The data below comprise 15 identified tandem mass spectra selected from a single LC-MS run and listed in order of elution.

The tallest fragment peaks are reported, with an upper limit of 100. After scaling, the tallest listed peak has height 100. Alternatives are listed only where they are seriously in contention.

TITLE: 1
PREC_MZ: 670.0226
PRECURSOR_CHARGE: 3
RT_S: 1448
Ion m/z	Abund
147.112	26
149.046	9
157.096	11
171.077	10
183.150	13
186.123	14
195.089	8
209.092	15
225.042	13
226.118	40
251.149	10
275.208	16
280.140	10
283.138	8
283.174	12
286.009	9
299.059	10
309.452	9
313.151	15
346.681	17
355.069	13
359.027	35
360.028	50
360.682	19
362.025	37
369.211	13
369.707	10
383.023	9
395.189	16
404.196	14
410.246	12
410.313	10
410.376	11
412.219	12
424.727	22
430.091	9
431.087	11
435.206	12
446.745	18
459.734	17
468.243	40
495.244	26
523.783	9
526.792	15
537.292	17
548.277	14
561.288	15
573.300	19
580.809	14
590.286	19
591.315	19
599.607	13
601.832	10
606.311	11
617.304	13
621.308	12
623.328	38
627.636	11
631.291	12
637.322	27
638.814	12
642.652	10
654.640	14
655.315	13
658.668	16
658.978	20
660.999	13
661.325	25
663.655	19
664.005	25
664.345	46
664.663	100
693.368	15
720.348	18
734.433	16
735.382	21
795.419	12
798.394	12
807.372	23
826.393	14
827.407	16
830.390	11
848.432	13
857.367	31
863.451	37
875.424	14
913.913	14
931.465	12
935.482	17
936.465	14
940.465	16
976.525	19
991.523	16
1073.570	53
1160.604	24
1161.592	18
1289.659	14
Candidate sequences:
1) KSRHNPQSPLQESSATLK (highly likely)
Identified fragments:
* 147.112 = y1 +K
* 735.382 = y7
* 863.451 = y8 +Q
* 976.525 = y9 +L
* 1073.570 = y10 +P
* 537.292 = y10^2
* 1160.604 = y11 +S
* 580.809 = y11^2
* 693.368 = y13^2 +PQ
* 940.465 = y17^2
* 623.328 = b5
* 848.432 = b7 +PQ
* 424.727 = b7^2
* 935.482 = b8 +S
* 468.243 = b8^2
* 573.300 = b10^2 +PL
* 931.465 = b17^2
* 251.149 = y5-H2O^2
* 606.311 = b5-NH3
* 459.734 = b8-NH3^2
* 664.005 = parent-H2O^3
* 664.345 = parent-NH3^3
* 313.151 = internal PQS

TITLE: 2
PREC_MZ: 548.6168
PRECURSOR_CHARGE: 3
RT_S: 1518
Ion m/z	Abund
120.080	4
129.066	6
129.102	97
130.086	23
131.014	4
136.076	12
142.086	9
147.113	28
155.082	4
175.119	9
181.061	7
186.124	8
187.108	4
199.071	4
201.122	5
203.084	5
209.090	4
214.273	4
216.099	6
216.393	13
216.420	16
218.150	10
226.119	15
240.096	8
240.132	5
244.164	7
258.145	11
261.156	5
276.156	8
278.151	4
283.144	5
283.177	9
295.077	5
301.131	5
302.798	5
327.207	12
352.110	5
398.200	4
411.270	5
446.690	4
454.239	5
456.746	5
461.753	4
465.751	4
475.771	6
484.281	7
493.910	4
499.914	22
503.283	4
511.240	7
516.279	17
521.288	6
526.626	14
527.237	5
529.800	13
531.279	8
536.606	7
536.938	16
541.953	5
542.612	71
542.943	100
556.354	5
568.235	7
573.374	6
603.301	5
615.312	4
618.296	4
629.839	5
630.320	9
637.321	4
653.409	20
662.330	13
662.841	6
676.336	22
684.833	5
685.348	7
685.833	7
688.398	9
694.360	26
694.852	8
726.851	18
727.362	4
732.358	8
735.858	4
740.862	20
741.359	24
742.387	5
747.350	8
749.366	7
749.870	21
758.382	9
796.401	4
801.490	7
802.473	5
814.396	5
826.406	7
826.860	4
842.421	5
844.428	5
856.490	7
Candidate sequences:
1) QQEAELRRVEEEK (almost certain)
Identified fragments:
* 147.113 = y1 +K
* 276.156 = y2 +E
* 529.800 = y8^2
* 629.839 = y10^2 +AE
* 694.360 = y11^2 +E
* 758.382 = y12^2 +Q
* 749.366 = b12^2
* 129.102 = y1-H2O
* 130.086 = y1-NH3
* 258.145 = y2-H2O
* 521.288 = y8-NH3^2
* 685.348 = y11-H2O^2
* 749.870 = y12-NH3^2
* 240.096 = b2-NH3
* 568.235 = b5-H2O
* 676.336 = b11-NH3^2
* 740.862 = b12-NH3^2
* 542.612 = parent-H2O^3
* 542.943 = parent-NH3^3
* 741.359 = b12-NH3^2 M+1

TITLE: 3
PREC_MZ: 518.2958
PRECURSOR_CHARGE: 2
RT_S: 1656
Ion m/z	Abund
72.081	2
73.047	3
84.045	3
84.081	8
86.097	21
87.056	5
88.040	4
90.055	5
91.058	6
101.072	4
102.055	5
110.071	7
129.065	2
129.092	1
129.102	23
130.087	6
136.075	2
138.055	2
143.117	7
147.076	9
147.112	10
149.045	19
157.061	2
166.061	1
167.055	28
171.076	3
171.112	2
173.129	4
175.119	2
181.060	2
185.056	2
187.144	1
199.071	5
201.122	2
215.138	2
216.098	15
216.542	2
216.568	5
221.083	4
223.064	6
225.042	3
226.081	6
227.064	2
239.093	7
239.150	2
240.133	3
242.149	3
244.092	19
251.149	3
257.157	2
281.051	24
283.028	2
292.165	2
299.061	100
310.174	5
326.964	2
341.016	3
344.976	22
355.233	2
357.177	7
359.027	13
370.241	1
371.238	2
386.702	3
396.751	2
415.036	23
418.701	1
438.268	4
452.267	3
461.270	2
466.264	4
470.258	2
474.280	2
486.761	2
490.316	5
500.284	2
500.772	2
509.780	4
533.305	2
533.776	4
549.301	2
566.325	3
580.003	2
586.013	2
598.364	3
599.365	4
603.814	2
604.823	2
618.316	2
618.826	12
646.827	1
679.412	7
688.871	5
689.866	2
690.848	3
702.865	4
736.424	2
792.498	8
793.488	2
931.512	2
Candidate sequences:
1) NELLQKYK (almost certain)
Identified fragments:
* 147.112 = y1 +K
* 310.174 = y2 +Y
* 438.268 = y3 +K
* 566.325 = y4 +Q
* 679.412 = y5 +L
* 792.498 = y6 +L
* 396.751 = y6^2
* 461.270 = y7^2 +E
* 244.092 = b2 +NE
* 357.177 = b3 +L
* 470.258 = b4 +L
* 129.102 = y1-H2O
* 130.087 = y1-NH3
* 292.165 = y2-H2O
* 549.301 = y4-NH3
* 452.267 = y7-H2O^2
* 226.081 = b2-H2O
* 227.064 = b2-NH3
* 87.056 = a1
* 216.098 = a2
* 509.780 = parent-NH3^2
* 355.233 = internal LLQ
* 370.241 = internal LQK
* 533.305 = internal LQKY
* 84.045 = immonium E-H2O
* 84.081 = immonium K-NH3
* 86.097 = immonium L/I
* 101.072 = immonium Q
* 102.055 = immonium E
* 136.075 = immonium Y

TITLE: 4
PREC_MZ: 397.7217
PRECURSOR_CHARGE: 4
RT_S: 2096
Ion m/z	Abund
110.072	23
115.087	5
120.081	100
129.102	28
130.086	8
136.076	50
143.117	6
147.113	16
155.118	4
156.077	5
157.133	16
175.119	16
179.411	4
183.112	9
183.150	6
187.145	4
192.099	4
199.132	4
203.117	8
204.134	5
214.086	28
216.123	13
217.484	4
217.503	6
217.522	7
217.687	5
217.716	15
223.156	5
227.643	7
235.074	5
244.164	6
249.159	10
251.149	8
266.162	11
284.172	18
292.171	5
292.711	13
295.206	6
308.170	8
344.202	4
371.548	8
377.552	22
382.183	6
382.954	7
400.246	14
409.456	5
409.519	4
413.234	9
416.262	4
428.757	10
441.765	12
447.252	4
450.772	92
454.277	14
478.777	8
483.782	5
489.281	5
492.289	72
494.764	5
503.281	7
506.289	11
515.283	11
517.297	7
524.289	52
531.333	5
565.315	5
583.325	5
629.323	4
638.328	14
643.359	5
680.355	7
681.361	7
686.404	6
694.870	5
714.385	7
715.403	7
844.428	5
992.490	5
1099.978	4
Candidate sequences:
1) KALMRLEYEGLHK (almost certain)
Identified fragments:
* 147.113 = y1 +K
* 284.172 = y2 +H
* 199.132 = y3^2 +L
* 454.277 = y4 +G
* 227.643 = y4^2
* 583.325 = y5 +E
* 494.764 = y8^2 +LEY
* 638.328 = y10^2 +MR
* 694.870 = y11^2 +L
* 503.281 = b8^2
* 129.102 = y1-H2O
* 130.086 = y1-NH3
* 266.162 = y2-H2O
* 565.315 = y5-H2O
* 629.323 = y10-H2O^2
* 183.112 = b2-NH3
* 292.171 = b5-NH3^2
* 413.234 = b7-NH3^2
* 308.170 = internal GLH
* 110.072 = immonium H
* 136.076 = immonium Y

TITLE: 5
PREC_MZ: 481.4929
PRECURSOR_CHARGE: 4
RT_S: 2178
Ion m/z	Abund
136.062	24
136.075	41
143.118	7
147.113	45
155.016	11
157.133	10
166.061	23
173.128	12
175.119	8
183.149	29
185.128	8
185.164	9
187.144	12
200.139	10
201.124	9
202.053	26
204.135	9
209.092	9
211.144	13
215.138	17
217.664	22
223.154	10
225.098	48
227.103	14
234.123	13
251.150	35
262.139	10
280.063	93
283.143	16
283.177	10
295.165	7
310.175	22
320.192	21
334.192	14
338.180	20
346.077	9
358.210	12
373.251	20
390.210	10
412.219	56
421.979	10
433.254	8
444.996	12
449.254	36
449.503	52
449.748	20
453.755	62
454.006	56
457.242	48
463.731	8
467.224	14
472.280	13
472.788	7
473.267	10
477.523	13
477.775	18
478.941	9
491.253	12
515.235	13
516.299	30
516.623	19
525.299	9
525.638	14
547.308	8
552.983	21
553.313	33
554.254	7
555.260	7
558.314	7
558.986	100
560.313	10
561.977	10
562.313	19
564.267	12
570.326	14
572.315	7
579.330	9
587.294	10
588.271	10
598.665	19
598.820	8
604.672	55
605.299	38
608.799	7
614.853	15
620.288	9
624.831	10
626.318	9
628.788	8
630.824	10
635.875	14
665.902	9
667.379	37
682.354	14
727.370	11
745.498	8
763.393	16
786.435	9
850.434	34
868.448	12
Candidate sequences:
1) SHLESTTKDQEPIFYK (almost certain)
Identified fragments:
* 147.113 = y1 +K
* 310.175 = y2 +Y
* 457.242 = y3 +F
* 570.326 = y4 +I
* 667.379 = y5 +P
* 334.192 = y5^2
* 225.098 = b2 +SH
* 338.180 = b3 +L
* 467.224 = b4 +E
* 554.254 = b5 +S
* 564.267 = b10^2
* 628.788 = b11^2 +E
* 626.318 = y10-NH3^2
* 555.260 = b10-H2O^2
* 358.210 = internal PIF
* 136.075 = immonium Y

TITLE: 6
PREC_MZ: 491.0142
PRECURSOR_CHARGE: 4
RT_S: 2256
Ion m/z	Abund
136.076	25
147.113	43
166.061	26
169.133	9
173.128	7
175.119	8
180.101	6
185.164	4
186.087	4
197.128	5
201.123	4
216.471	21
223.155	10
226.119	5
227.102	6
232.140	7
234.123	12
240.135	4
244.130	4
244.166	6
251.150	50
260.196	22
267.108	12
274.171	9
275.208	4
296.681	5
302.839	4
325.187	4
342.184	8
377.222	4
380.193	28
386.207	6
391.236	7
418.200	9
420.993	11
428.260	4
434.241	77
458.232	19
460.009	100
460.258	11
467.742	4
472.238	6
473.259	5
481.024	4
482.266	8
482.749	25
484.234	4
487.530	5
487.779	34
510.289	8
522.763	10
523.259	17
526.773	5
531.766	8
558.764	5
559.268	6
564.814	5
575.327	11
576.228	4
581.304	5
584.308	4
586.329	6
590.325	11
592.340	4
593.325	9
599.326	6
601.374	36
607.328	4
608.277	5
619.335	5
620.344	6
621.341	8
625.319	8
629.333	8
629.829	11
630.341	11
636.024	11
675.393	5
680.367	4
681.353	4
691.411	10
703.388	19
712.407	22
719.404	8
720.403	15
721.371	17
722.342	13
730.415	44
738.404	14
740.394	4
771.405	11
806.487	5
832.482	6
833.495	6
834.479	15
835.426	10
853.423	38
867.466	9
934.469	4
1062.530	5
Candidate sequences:
1) ASRLFQPVQYGQKPEGR (highly likely)
Identified fragments:
* 175.119 = y1 +R
* 232.140 = y2 +G
* 458.232 = y4 +PE
* 586.329 = y5 +K
* 771.405 = y7 +GQ
* 386.207 = y7^2
* 934.469 = y8 +Y
* 467.742 = y8^2
* 1062.530 = y9 +Q
* 531.766 = y9^2
* 581.304 = y10^2 +V
* 629.829 = y11^2 +P
* 428.260 = b4
* 575.327 = b5 +F
* 703.388 = b6 +Q
* 522.763 = y9-H2O^2
* 523.259 = y9-NH3^2
* 675.393 = a6
* 136.076 = immonium Y
Probable second peptide in the scan: IHEPIMLK (2+), giving y1 147.113, b2 251.150, y2 260.196, b3 380.193, y3 391.236, b5 590.325, y5 601.374, b6 721.371, y6 730.415

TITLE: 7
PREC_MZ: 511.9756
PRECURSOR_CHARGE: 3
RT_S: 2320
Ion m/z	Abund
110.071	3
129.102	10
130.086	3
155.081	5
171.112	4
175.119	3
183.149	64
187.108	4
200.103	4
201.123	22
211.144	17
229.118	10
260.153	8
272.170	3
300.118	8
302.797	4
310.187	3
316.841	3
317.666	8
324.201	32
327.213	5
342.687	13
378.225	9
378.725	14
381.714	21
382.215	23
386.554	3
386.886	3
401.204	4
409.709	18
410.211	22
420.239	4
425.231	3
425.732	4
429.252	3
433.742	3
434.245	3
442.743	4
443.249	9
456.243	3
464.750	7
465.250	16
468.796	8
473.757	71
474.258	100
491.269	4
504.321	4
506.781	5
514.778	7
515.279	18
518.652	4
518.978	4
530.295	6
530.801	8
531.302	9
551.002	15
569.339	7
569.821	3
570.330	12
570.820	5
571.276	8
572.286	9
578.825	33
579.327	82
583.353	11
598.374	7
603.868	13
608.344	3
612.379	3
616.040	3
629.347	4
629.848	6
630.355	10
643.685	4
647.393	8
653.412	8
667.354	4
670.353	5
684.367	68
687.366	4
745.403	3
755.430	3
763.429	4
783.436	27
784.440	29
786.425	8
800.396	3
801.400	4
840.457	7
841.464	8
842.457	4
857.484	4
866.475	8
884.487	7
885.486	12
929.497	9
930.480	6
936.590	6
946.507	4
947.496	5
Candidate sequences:
1) DLVAQAPLKPKTPR (highly likely)
Identified fragments:
* 175.119 = y1 +R
* 272.170 = y2 +P
* 598.374 = y5 +PKT
* 936.590 = y8 +PLK
* 468.796 = y8^2
* 504.321 = y9^2 +A
* 603.868 = y11^2 +AQ
* 653.412 = y12^2 +V
* 229.118 = b2 +DL
* 201.123 = a2

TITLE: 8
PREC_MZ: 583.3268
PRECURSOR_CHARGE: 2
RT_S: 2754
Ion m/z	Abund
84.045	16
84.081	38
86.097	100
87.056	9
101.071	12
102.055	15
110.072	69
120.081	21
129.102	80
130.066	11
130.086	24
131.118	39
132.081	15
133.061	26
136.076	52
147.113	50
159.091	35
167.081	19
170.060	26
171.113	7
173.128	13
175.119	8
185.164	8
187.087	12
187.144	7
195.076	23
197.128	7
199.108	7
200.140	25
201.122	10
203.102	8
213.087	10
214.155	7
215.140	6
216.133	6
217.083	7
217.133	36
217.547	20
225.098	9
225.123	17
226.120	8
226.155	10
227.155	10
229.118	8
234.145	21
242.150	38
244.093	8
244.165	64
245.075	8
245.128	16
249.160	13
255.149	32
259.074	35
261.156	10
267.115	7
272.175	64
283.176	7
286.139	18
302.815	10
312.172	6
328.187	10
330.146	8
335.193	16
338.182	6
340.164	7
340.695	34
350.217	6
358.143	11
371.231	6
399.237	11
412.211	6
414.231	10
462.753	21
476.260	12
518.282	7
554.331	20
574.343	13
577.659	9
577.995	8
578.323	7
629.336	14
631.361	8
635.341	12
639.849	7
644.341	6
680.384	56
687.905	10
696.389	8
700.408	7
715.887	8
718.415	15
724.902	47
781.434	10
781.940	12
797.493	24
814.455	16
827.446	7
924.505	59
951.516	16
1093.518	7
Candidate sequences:
1) LQPFPTHIGR (highly likely)
Identified fragments:
* 175.119 = y1 +R
* 680.384 = y6
* 340.695 = y6^2
* 827.446 = y7 +F
* 414.231 = y7^2
* 924.505 = y8 +P
* 462.753 = y8^2
* 242.150 = b2 +LQ
* 225.123 = b2-NH3
* 214.155 = a2
* 84.045 = immonium Q-NH3
* 86.097 = immonium L/I
* 101.071 = immonium Q
* 110.072 = immonium H
* 120.081 = immonium F

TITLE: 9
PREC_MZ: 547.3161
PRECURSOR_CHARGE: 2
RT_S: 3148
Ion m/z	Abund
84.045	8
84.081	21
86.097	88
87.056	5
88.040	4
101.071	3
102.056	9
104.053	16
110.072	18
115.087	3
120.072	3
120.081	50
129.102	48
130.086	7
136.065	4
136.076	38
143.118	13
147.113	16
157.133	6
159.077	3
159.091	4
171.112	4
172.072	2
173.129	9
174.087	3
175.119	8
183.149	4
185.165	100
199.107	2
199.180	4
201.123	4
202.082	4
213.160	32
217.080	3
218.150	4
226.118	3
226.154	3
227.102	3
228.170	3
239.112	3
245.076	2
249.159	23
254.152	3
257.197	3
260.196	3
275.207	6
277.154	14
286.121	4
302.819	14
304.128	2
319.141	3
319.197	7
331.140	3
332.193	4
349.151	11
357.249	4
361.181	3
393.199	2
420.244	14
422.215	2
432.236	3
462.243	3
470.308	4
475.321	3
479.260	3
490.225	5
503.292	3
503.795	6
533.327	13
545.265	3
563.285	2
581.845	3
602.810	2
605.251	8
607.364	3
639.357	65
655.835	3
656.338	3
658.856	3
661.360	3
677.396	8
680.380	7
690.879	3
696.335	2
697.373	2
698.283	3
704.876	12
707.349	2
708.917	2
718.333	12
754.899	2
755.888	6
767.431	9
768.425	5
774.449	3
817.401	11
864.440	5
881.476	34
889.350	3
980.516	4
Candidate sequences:
1) LVNSFLTTAK (almost certain)
Identified fragments:
* 147.113 = y1 +K
* 218.150 = y2 +A
* 319.197 = y3 +T
* 420.244 = y4 +T
* 533.327 = y5 +L
* 767.431 = y7 +SF
* 881.476 = y8 +N
* 213.160 = b2 +LV
* 129.102 = y1-H2O
* 130.086 = y1-NH3
* 201.123 = y2-NH3
* 332.193 = y6-NH3^2
* 864.440 = y8-NH3
* 432.236 = y8-H2O^2
* 185.165 = a2
* 174.087 = internal NS-CO
* 202.082 = internal NS
* 331.140 = internal NSF-H2O
* 349.151 = internal NSF
* 84.081 = immonium K-NH3
* 86.097 = immonium L/I
* 87.056 = immonium N
* 120.081 = immonium F

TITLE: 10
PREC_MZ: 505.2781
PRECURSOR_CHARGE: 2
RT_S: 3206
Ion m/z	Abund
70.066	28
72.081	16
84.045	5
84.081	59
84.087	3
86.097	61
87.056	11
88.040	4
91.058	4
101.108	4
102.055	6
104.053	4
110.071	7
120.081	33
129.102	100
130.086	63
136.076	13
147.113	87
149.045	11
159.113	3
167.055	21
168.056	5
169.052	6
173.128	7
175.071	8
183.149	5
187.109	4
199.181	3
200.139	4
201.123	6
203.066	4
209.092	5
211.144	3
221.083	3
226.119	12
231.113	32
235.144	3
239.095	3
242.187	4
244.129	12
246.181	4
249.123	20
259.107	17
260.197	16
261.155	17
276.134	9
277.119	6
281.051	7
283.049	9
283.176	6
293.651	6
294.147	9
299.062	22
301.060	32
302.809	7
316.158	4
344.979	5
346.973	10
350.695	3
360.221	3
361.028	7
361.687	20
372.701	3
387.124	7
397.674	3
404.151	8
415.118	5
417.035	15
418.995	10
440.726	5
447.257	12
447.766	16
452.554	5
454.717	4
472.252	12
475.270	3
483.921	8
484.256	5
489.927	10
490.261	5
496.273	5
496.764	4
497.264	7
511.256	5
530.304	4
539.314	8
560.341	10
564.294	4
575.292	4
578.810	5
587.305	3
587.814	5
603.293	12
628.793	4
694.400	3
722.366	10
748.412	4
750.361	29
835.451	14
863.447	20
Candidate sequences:
1) DSLRMFLK (almost certain)
Identified fragments:
* 147.113 = y1 +K
* 260.197 = y2 +L
* 694.400 = y5 +RMF
* 447.766 = y7^2 +SL
* 203.066 = b2 +DS
* 472.252 = b4 +LR
* 603.293 = b5 +M
* 750.361 = b6 +F
* 863.447 = b7 +L
* 129.102 = y1-H2O
* 130.086 = y1-NH3
* 242.187 = y2-H2O
* 88.040 = a1
* 175.071 = a2
* 722.366 = a6
* 835.451 = a7
* 496.273 = parent-H2O^2
* 496.764 = parent-NH3^2
* 84.081 = immonium K-NH3
* 86.097 = immonium L/I
* 101.108 = immonium K
* 104.053 = immonium M
* 120.081 = immonium F

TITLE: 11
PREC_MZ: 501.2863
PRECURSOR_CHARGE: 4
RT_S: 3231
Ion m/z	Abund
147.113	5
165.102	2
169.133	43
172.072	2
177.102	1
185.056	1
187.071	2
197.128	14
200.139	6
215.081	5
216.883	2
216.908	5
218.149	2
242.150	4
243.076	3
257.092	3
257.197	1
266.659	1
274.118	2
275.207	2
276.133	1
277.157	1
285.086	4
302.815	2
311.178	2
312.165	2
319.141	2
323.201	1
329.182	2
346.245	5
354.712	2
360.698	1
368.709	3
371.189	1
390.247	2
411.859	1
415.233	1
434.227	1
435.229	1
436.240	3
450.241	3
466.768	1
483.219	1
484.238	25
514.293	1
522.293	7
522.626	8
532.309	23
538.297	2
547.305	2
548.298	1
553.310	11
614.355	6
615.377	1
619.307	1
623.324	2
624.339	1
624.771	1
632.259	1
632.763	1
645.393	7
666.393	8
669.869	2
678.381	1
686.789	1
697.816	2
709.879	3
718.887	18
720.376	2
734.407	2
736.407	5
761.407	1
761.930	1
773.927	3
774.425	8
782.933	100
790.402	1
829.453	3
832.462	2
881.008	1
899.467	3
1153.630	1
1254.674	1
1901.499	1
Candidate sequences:
1) AGIPVPGRTPNLYIYSRK (almost certain)
Identified fragments:
* 147.113 = y1 +K
* 390.247 = y3 +SR
* 553.310 = y4 +Y
* 277.157 = y4^2
* 666.393 = y5 +I
* 829.453 = y6 +Y
* 415.233 = y6^2
* 1153.630 = y9 +PNL
* 1254.674 = y10 +T
* 734.407 = y12^2 +GR
* 782.933 = y13^2 +P
* 522.293 = y13^3
* 832.462 = y14^2 +V
* 881.008 = y15^2 +P
* 242.150 = b3 +AGI
* 773.927 = y13-H2O^2
* 774.425 = y13-NH3^2
* 623.324 = internal PGRTPN
* 522.626 = y13^3 M+1

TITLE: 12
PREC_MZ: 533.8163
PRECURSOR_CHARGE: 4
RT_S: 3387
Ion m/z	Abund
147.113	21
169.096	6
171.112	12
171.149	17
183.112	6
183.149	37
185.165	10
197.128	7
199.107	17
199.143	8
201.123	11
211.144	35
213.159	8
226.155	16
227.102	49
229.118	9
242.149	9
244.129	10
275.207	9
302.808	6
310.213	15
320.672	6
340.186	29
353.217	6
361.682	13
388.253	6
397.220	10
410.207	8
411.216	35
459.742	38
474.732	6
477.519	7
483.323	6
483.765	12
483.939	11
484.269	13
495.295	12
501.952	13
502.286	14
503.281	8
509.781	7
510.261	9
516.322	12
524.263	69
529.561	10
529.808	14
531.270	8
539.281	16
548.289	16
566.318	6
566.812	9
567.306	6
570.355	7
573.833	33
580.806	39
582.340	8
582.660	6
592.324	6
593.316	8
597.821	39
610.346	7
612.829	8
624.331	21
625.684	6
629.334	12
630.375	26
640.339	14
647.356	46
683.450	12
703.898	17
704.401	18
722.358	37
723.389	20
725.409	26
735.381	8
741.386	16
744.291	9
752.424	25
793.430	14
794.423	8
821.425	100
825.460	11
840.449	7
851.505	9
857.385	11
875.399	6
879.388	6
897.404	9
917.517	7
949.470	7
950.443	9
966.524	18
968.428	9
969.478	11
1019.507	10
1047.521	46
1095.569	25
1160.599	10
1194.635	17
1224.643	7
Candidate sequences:
1) KAVAISLPKGVVEVTHDLQK (highly likely)
Identified fragments:
* 147.113 = y1 +K
* 388.253 = y3 +LQ
* 503.281 = y4 +D
* 640.339 = y5 +H
* 320.672 = y5^2
* 741.386 = y6 +T
* 840.449 = y7 +V
* 969.478 = y8 +E
* 1224.643 = y11 +GVV
* 612.829 = y11^2
* 725.409 = y13^2 +PK
* 483.939 = y13^3
* 825.460 = y15^2 +SL
* 917.517 = y17^2 +AI
* 483.323 = b5
* 570.355 = b6 +S
* 683.450 = b7 +L
* 582.340 = b17^3
* 723.389 = y6-H2O
* 183.112 = b2-NH3
* 353.217 = b4-NH3
* 529.561 = parent-NH3^4
* 484.269 = y13^3 M+1
* 529.808 = parent-NH3^4 M+1

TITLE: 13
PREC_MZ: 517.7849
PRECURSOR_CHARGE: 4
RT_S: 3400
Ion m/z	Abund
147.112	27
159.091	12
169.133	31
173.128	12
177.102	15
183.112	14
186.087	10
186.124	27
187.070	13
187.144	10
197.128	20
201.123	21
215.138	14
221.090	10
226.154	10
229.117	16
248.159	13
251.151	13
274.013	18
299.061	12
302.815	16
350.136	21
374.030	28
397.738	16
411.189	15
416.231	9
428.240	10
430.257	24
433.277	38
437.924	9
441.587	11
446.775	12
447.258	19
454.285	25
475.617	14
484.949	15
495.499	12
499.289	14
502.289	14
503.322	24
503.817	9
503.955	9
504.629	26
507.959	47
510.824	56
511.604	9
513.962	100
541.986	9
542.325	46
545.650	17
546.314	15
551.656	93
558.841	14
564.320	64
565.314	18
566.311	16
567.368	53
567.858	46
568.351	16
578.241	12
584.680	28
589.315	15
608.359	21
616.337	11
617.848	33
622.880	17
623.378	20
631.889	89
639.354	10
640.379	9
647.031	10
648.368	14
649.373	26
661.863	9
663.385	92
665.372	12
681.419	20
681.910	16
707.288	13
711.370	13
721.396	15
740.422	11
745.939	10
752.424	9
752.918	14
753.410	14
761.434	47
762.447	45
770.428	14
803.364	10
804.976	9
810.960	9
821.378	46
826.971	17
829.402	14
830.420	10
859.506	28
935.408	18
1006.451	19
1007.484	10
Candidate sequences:
1) YGEVEEVEILLHPRTRK (almost certain)
Identified fragments:
* 147.112 = y1 +K
* 397.738 = y6^2
* 454.285 = y7^2 +L
* 510.824 = y8^2 +L
* 567.368 = y9^2 +I
* 631.889 = y10^2 +E
* 681.419 = y11^2 +V
* 745.939 = y12^2 +E
* 221.090 = b2 +YG
* 350.136 = b3 +E
* 578.241 = b5 +VE
* 707.288 = b6 +E
* 935.408 = b8 +VE
* 589.315 = b15^3
* 640.379 = y5-NH3
* 622.880 = y10-H2O^2
* 623.378 = y10-NH3^2

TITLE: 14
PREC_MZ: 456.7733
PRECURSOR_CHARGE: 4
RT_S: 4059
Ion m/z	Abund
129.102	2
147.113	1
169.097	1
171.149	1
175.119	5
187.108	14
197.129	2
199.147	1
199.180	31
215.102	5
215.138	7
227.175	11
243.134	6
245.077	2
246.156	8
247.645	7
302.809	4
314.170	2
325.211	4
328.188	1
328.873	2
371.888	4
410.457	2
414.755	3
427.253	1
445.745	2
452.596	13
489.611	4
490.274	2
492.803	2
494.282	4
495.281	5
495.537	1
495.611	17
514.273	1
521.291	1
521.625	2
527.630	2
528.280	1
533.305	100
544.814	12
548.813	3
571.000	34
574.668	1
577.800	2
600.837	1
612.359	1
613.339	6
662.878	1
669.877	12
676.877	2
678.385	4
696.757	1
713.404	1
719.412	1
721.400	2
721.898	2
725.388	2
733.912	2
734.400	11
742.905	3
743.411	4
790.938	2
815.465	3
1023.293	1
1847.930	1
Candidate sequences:
1) LLLELEERALLREAR (almost certain)
Identified fragments:
* 175.119 = y1 +R
* 246.156 = y2 +A
* 414.755 = y7^2
* 492.803 = y8^2 +R
* 328.873 = y8^3
* 371.888 = y9^3 +E
* 678.385 = y11^2 +LE
* 452.596 = y11^3
* 742.905 = y12^2 +E
* 495.611 = y12^3
* 533.305 = y13^3 +L
* 571.000 = y14^3 +L
* 227.175 = b2 +LL
* 514.273 = y4-NH3
* 548.813 = y9-NH3^2
* 613.339 = y10-NH3^2
* 669.877 = y11-NH3^2
* 733.912 = y12-H2O^2
* 734.400 = y12-NH3^2
* 790.938 = y13-NH3^2
* 490.274 = b8-NH3^2
* 199.180 = a2
* 215.138 = internal LE-CO
* 243.134 = internal LE
* 528.280 = internal LEER
* 743.411 = y12^2 M+1

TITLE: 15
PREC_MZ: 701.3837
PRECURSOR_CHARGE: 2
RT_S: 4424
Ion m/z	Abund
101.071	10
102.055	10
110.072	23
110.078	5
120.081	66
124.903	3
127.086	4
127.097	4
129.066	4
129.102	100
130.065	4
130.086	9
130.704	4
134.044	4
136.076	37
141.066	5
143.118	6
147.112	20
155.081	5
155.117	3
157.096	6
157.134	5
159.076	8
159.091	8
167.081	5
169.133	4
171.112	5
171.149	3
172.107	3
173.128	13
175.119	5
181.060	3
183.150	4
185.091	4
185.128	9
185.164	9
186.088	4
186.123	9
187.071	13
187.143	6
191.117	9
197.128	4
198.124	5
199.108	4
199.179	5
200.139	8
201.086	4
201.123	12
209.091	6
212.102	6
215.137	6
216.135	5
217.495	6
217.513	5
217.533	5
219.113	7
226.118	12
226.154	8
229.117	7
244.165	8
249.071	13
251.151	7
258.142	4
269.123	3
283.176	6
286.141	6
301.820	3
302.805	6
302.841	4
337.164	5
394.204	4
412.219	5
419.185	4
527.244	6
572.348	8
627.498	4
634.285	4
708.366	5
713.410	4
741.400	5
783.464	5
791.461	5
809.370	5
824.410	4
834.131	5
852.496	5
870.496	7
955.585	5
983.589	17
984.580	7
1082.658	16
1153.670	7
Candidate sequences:
1) LSELRALSIVADD (highly likely)
Identified fragments:
* 134.044 = y1 +D
* 249.071 = y2 +D
* 419.185 = y4 +VA
* 201.123 = b2 +LS
* 783.464 = b7
* 870.496 = b8 +S
* 983.589 = b9 +I
* 1082.658 = b10 +V
* 852.496 = b8-H2O
* 173.128 = a2
* 955.585 = a9
* 102.055 = immonium E

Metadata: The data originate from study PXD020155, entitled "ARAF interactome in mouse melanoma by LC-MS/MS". The biological source of the sample is Mus musculus. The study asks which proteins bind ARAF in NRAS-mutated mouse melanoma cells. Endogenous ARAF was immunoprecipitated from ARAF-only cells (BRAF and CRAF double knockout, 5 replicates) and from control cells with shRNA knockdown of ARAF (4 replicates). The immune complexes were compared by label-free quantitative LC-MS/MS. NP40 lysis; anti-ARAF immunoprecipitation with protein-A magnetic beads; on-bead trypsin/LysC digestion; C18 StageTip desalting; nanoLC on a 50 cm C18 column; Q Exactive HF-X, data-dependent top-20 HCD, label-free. Experimental condition: strain: NRAS-mutated mouse melanoma cells; material: cultured melanoma cells; medium: HAM F-12 with 10% fetal bovine serum; extract: anti-ARAF immunoprecipitation, on-bead tryptic digest. Enzyme used for proteolysis: trypsin. Instrument used: Q Exactive HF-X. Fragmentation used: HCD.